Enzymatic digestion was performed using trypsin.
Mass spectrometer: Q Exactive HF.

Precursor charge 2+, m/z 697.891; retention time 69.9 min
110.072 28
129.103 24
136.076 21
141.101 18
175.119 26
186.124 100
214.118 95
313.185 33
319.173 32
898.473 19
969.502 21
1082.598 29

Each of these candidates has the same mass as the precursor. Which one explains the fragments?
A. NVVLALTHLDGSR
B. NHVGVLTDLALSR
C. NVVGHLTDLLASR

A fits best. Matched b and y ions per candidate: 7 for A, 1 for B and 4 for C.

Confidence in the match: 99%
Ions assigned: 110.072 is immonium H, 175.119 is y1, 186.124 is a2, 214.118 is b2, 313.185 is b3, 319.173 is y3, 898.473 is y8, 969.502 is y9, 1082.598 is y10